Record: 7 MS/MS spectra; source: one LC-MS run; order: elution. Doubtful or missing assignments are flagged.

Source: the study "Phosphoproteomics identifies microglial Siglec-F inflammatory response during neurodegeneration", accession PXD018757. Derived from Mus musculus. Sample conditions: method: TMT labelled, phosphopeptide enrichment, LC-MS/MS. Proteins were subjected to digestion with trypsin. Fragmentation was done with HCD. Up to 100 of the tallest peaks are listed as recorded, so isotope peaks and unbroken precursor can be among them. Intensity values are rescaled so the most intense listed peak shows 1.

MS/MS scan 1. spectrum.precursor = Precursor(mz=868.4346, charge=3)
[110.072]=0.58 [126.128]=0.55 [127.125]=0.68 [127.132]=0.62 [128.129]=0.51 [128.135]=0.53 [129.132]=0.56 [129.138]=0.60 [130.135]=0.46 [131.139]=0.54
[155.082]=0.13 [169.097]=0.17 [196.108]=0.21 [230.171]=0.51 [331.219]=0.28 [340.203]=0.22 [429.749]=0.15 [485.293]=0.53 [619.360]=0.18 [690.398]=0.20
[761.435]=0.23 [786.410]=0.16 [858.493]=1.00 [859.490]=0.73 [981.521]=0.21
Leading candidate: (+229.16)-TPGPPSSQGS(+79.97)PVDTQPAAQK(+229.16)D (0.80) or (+229.16)-TPGPPSSQGSPVDT(+79.97)QPAAQK(+229.16)D (0.05)
Source protein: Synaptojanin-1 (Synj1, Q8CHC4)
Position in protein: 1075-1095
Protein's organism: Mus musculus
Neutral mass: 2602.282 Da
Peak labels (first sequence): 126.128: tag reporter; 127.125: tag reporter; 127.132: tag reporter; 128.129: tag reporter; 128.135: tag reporter; 129.132: tag reporter; 129.138: tag reporter; 130.135: tag reporter; 131.139: tag reporter; 155.082: internal PG; 169.097: internal PA; 230.171: cleaved tag; 331.219: b1; 429.749: y6++; 485.293: b3; 619.360: y3; 690.398: y4; 761.435: y5; 858.493: y6; 859.490: y6 isotope; 981.521: b8

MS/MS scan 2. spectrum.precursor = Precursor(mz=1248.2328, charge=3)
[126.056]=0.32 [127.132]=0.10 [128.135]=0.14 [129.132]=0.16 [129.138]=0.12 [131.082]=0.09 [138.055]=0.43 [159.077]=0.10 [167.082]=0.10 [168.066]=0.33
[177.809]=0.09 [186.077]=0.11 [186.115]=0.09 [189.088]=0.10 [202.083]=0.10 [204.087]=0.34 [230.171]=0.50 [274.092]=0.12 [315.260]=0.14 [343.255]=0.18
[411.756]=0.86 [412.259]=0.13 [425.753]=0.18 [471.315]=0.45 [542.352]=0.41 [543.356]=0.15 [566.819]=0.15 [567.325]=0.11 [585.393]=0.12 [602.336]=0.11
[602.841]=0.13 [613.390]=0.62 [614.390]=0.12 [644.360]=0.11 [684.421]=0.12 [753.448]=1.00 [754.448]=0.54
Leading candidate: (+229.16)-IQAAAS(+79.97)PPANATAASDTNAGDRGQTN(+0.98)NAASASASNST via the M+1 peak (0.10) or (+229.16)-IQAAAS(+79.97)PPANATAASDTNAGDRGQTNN(+0.98)AASASASNST via the M+1 peak (0.10) or (+229.16)-IQAAAS(+79.97)PPANATAASDTN(+0.98)AGDRGQTNNAASASASNST via the M+1 peak (0.10) or (+229.16)-IQAAAS(+79.97)PPANATAASDTNAGDRGQTNNAASASASN(+0.98)ST via the M+1 peak (0.10)
Neutral mass: 3741.677 Da (M+1 peak)
Peak labels (first sequence): 127.132: tag reporter; 128.135: tag reporter; 129.132: tag reporter; 129.138: tag reporter; 131.082: internal AS-CO; 159.077: internal AS; 189.088: y2-H2O; 202.083: internal SN; 230.171: cleaved tag; 315.260: a1; 343.255: b1; 471.315: b2; 542.352: b3; 543.356: b3 isotope; 585.393: a4; 613.390: b4; 614.390: b4 isotope; 684.421: b5; 753.448: b6-H3PO4; 754.448: b6-H3PO4 isotope

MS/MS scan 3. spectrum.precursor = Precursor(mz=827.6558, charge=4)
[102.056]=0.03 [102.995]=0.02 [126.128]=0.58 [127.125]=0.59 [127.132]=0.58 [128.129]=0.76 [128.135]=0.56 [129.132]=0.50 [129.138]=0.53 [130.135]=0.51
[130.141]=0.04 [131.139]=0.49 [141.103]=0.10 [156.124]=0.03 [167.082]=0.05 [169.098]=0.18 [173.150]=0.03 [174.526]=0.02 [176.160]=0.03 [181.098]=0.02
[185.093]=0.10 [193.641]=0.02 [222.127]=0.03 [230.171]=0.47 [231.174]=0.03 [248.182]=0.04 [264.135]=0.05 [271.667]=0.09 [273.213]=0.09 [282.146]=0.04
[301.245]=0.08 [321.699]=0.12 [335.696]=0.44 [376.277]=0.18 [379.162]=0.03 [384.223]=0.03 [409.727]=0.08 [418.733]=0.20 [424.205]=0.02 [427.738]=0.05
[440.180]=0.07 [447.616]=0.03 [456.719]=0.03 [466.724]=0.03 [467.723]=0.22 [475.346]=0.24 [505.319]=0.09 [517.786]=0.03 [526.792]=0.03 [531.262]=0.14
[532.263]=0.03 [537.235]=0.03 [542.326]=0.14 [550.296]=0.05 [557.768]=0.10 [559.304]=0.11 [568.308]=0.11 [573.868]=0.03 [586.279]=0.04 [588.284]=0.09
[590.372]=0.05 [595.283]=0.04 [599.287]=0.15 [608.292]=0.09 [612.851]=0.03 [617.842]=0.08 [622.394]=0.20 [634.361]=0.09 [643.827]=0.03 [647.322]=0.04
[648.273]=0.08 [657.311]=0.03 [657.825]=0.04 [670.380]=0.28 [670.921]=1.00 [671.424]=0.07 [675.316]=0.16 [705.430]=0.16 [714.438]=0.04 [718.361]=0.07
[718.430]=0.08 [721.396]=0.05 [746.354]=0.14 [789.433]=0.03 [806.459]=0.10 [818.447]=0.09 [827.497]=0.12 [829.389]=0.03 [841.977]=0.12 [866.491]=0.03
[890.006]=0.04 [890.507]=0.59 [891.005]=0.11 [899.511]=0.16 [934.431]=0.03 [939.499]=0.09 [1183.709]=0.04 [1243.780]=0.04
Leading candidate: (+229.16)-RSS(+79.97)QPS(+79.97)PTTVPASDS(+79.97)PPAK(+229.16)QDVK(+229.16) (0.35) or (+229.16)-RSS(+79.97)QPSPTT(+79.97)VPASDS(+79.97)PPAK(+229.16)QDVK(+229.16) (0.15) or (+229.16)-RS(+79.97)SQPS(+79.97)PTTVPASDS(+79.97)PPAK(+229.16)QDVK(+229.16) (0.15) or (+229.16)-RSS(+79.97)QPS(+79.97)PTTVPAS(+79.97)DSPPAK(+229.16)QDVK(+229.16) (0.10)
Neutral mass: 3306.594 Da
Peak labels (first sequence): 126.128: tag reporter; 127.125: tag reporter; 127.132: tag reporter; 128.129: tag reporter; 128.135: tag reporter; 129.132: tag reporter; 129.138: tag reporter; 130.135: tag reporter; 130.141: tag reporter; 131.139: tag reporter; 141.103: internal PA-CO; 169.098: internal PA; 193.641: b1++; 230.171: cleaved tag; 231.174: cleaved tag isotope; 271.667: b3-H3PO4++; 335.696: b4-H3PO4++; 376.277: y1; 384.223: b5-H3PO4++; 424.205: b5-H2O++; 447.616: y8+++; 467.723: b6-H3PO4++; 475.346: y2; 542.326: b3-H3PO4; 573.868: y6++; 590.372: y3; 622.394: y7++; 670.380: b4-H3PO4; 670.921: y8++; 671.424: y8++ isotope; 705.430: y9-H3PO4++; 718.430: y4; 806.459: y11-H3PO4++; 841.977: y12-H3PO4++; 866.491: internal PPAK(+229.16)QD; 890.507: y13-H3PO4++; 891.005: y13-H3PO4++ isotope; 934.431: b6-H3PO4; 939.499: y13++; 1243.780: y7

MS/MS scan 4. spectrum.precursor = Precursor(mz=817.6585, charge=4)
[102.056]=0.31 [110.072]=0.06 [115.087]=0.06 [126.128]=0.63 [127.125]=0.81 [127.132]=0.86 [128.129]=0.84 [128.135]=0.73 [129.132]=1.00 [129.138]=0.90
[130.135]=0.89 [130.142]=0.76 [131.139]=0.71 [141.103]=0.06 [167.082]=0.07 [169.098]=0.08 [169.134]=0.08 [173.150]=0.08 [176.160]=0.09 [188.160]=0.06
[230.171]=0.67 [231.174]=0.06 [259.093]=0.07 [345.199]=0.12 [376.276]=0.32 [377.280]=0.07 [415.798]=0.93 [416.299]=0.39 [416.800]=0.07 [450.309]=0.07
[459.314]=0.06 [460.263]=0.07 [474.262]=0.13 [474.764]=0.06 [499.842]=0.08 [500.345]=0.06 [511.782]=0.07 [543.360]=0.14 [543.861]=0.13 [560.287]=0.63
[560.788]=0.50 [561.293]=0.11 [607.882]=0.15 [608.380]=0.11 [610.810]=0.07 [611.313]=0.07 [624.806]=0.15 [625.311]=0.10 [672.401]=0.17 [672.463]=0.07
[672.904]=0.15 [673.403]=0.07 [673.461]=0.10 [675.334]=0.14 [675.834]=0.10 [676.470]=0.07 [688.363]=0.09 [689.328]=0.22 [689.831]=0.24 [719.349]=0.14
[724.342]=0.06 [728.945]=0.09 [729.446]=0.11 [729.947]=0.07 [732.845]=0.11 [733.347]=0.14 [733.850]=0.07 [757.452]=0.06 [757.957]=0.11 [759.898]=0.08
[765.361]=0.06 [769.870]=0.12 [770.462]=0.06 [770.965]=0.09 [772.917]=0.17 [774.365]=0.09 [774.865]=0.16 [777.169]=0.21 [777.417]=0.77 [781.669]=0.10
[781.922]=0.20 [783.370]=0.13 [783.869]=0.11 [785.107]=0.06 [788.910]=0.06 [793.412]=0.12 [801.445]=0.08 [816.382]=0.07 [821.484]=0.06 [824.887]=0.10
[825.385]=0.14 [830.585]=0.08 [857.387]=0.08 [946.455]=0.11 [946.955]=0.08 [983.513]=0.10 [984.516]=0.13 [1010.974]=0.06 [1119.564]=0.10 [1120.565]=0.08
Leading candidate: (+229.16)-DRFGLEGDEESTM(+15.99)LEESVS(+79.97)PK(+229.16)K(+229.16) via the M+1 peak (0.98)
Source protein: Talin-2 (Tln2, Q71LX4)
Position in protein: 410-431
Protein's organism: Mus musculus
Neutral mass: 3266.605 Da (M+1 peak)
Peak labels: 102.056: imm. E; 126.128: tag reporter; 127.125: tag reporter; 127.132: tag reporter; 128.129: tag reporter; 128.135: tag reporter; 129.132: tag reporter; 129.138: tag reporter; 130.135: tag reporter; 130.142: tag reporter; 131.139: tag reporter; 230.171: cleaved tag; 231.174: cleaved tag isotope; 345.199: b1; 376.276: y1; 377.280: y1 isotope; 415.798: y3++; 416.299: y3++ isotope; 416.800: y3++ 2nd isotope; 450.309: y4-H3PO4++; 474.262: b6++; 474.764: b6++ isotope; 499.842: y5-H3PO4++; 500.345: y5-H3PO4++ isotope; 543.360: y6-H3PO4++; 543.861: y6-H3PO4++ isotope; 560.287: b8++; 560.788: b8++ isotope; 561.293: b8++ 2nd isotope; 607.882: y7-H3PO4++; 608.380: y7-H3PO4++ isotope; 624.806: b9++; 625.311: b9++ isotope; 672.401: y8-H3PO4++; 672.904: y8-H3PO4++ isotope; 673.403: y8-H3PO4++ 2nd isotope; 688.363: b4-NH3; 689.328: b10++; 689.831: b10++ isotope; 728.945: y9-H3PO4++; 729.446: y9-H3PO4++ isotope; 729.947: y9-H3PO4++ 2nd isotope; 732.845: b11++; 733.347: b11++ isotope; 733.850: b11++ 2nd isotope; 774.365: b12-H2O++; 774.865: b12-H2O++ isotope; 783.370: b12++; 783.869: b12++ isotope; 801.445: b5-NH3; 830.585: y3; 1119.564: b8; 1120.565: b8 isotope

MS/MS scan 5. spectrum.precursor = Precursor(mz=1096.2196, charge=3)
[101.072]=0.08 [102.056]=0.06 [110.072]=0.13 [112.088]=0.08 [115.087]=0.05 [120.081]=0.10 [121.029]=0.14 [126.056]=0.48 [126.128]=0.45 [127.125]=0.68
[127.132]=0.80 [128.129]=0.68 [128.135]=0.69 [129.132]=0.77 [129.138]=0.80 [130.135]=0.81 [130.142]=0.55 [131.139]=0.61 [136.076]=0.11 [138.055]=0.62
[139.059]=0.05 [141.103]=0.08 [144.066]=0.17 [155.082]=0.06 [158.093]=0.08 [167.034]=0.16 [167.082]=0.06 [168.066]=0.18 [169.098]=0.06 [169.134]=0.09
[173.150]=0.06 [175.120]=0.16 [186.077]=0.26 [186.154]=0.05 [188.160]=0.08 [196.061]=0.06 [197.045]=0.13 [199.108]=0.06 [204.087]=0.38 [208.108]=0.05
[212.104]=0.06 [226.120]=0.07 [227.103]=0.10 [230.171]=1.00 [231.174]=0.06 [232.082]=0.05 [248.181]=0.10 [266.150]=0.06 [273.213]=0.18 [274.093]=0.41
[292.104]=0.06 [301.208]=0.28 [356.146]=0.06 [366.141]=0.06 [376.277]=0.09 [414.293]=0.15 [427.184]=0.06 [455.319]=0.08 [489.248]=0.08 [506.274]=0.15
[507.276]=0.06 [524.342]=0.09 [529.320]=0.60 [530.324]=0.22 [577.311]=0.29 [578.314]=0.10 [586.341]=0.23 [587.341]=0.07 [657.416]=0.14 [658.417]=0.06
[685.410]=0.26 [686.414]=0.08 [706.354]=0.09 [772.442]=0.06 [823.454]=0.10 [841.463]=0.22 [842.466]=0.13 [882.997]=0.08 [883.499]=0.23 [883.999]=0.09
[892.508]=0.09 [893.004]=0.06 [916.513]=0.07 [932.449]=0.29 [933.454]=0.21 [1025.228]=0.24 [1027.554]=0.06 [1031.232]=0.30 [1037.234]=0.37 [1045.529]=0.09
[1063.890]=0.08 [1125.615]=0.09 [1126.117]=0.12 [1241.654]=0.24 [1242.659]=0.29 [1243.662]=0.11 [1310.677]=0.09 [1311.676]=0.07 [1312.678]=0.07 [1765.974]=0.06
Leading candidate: (+229.16)-ALN(+0.98)GVS(+79.97)S(+79.97)PVSSNPK(+229.16)SPVLPEEAPFSR via the M+1 peak (0.90)
Source protein: Protein phosphatase 1 regulatory subunit 12C (Ppp1r12c, Q3UMT1)
Position in protein: 397-422
Protein's organism: Mus musculus
Neutral mass: 3285.637 Da (M+1 peak)
Peak labels: 102.056: imm. E; 112.088: imm. R-NH3; 120.081: imm. F; 126.128: tag reporter; 127.125: tag reporter; 127.132: tag reporter; 128.129: tag reporter; 128.135: tag reporter; 129.132: tag reporter; 129.138: tag reporter; 130.135: tag reporter; 130.142: tag reporter; 131.139: tag reporter; 158.093: y1-NH3; 175.120: y1; 230.171: cleaved tag; 231.174: cleaved tag isotope; 273.213: a1; 301.208: b1; 356.146: internal PEE; 414.293: b2; 427.184: internal PEEA; 489.248: y4-NH3; 506.274: y4; 507.276: y4 isotope; 529.320: b3; 530.324: b3 isotope; 577.311: y5; 578.314: y5 isotope; 586.341: b4; 587.341: b4 isotope; 657.416: a5; 658.417: a5 isotope; 685.410: b5; 686.414: b5 isotope; 706.354: y6; 882.997: y14-H2O++; 883.499: y14-H2O++ isotope; 883.999: y14-H2O++ 2nd isotope; 932.449: y8; 933.454: y8 isotope; 1027.554: y17-NH3++; 1045.529: y9; 1125.615: y19-NH3++; 1126.117: y19-NH3++ isotope; 1241.654: y11; 1242.659: y11 isotope; 1243.662: y11 2nd isotope; 1310.677: y12-H2O; 1311.676: y12-H2O isotope; 1312.678: y12-H2O 2nd isotope; 1765.974: y14-NH3

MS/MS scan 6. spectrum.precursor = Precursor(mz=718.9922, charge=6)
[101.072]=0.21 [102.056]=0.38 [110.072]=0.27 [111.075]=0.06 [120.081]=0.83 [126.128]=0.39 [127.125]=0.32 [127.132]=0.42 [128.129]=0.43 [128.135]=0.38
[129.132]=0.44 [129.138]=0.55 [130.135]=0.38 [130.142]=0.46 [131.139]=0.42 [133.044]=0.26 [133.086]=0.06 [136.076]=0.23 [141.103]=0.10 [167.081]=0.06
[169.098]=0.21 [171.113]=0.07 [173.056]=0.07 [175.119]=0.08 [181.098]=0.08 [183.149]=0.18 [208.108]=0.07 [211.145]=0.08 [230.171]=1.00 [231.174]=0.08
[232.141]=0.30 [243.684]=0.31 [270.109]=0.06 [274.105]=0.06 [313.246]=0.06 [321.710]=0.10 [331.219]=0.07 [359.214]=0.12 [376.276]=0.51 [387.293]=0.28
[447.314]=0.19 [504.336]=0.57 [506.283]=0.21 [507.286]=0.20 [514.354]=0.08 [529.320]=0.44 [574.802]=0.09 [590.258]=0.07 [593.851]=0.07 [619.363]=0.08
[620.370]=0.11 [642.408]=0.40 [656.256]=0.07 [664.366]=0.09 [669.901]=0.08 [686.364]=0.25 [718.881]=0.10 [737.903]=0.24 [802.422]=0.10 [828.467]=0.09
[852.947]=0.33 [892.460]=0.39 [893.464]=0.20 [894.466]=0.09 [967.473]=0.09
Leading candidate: (+229.16)-EGILADC(+57.02)EK(+229.16)ETC(+57.02)S(+79.97)PVSEGEEFSS(+79.97)PATNTC(+57.02)GAK(+229.16) via the M+1 peak (0.40) or (+229.16)-EGILADC(+57.02)EK(+229.16)ETC(+57.02)S(+79.97)PVS(+79.97)EGEEFSSPATNTC(+57.02)GAK(+229.16) via the M+1 peak (0.10) or (+229.16)-EGILADC(+57.02)EK(+229.16)ETC(+57.02)S(+79.97)PVSEGEEFS(+79.97)SPATNTC(+57.02)GAK(+229.16) via the M+1 peak (0.10) or (+229.16)-EGILADC(+57.02)EK(+229.16)ETC(+57.02)S(+79.97)PVSEGEEFSSPATNT(+79.97)C(+57.02)GAK(+229.16) via the M+1 peak (0.05)
Neutral mass: 4307.910 Da (M+1 peak)
Peak labels (first sequence): 102.056: imm. E; 120.081: imm. F; 126.128: tag reporter; 127.125: tag reporter; 127.132: tag reporter; 128.129: tag reporter; 128.135: tag reporter; 129.132: tag reporter; 129.138: tag reporter; 130.135: tag reporter; 130.142: tag reporter; 131.139: tag reporter; 133.044: imm. C(cam); 141.103: internal PA-CO; 169.098: internal PA; 171.113: internal GI; 230.171: cleaved tag; 231.174: cleaved tag isotope; 274.105: internal SEG; 331.219: a1; 359.214: b1; 376.276: y1; 447.314: y2; 504.336: y3; 529.320: b3; 574.802: y9++; 642.408: b4; 664.366: y4; 737.903: b9++; 802.422: b10++; 828.467: b6; 852.947: b11++; 967.473: b13-H3PO4++

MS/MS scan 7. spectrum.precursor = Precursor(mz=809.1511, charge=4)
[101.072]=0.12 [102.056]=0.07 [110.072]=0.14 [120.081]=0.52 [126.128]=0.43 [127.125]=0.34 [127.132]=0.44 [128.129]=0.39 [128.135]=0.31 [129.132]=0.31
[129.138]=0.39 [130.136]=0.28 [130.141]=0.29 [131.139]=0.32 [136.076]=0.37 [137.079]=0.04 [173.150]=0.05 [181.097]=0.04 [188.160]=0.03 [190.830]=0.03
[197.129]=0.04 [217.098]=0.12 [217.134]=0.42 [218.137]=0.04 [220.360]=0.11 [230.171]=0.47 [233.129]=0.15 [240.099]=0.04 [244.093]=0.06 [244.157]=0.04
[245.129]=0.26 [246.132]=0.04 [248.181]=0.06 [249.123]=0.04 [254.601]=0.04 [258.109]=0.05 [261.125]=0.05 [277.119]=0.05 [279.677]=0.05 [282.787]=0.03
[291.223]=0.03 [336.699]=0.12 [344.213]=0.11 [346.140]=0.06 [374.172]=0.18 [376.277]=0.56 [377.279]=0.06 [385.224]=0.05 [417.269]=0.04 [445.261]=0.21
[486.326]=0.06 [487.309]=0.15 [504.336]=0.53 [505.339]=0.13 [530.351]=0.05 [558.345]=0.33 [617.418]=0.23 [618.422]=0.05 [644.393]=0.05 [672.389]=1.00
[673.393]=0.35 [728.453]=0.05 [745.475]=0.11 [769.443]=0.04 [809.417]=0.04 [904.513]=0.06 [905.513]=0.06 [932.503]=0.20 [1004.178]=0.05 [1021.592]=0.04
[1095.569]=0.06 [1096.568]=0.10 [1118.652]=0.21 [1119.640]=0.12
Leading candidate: (+229.16)-NTLNPYYNES(+79.97)FSFEVPFEQIQK(+229.16) via the M+1 peak (0.50) or (+229.16)-NTLNPYYNESFS(+79.97)FEVPFEQIQK(+229.16) via the M+1 peak (0.40)
Source protein: Synaptotagmin-1 (Syt1, P46096)
Position in protein: 333-354
Protein's organism: Mus musculus
Neutral mass: 3232.575 Da (M+1 peak)
Peak labels (first sequence): 101.072: imm. Q; 102.056: imm. E; 120.081: imm. F; 126.128: tag reporter; 127.125: tag reporter; 127.132: tag reporter; 128.129: tag reporter; 128.135: tag reporter; 129.132: tag reporter; 129.138: tag reporter; 130.136: tag reporter; 130.141: tag reporter; 131.139: tag reporter; 136.076: imm. Y; 137.079: imm. Y isotope; 197.129: internal VP; 217.134: internal PF-CO; 218.137: internal PF-CO isotope; 230.171: cleaved tag; 233.129: internal PY-CO; 240.099: internal EQ-H2O; 244.093: internal NE; 244.157: y2-NH3++; 245.129: internal PF; 246.132: internal PF isotope; 249.123: internal FE-CO; 258.109: internal EQ; 261.125: internal PY; 277.119: internal FE; 344.213: b1; 374.172: internal PFE; 376.277: y1; 377.279: y1 isotope; 417.269: a2; 445.261: b2; 486.326: y2-H2O; 487.309: y2-NH3; 504.336: y2; 505.339: y2 isotope; 530.351: a3; 558.345: b3; 617.418: y3; 618.422: y3 isotope; 644.393: a4; 672.389: b4; 673.393: b4 isotope; 728.453: y4-NH3; 745.475: y4; 769.443: b5; 904.513: a6; 905.513: a6 isotope; 932.503: b6; 1021.592: y6; 1095.569: b7; 1096.568: b7 isotope; 1118.652: y7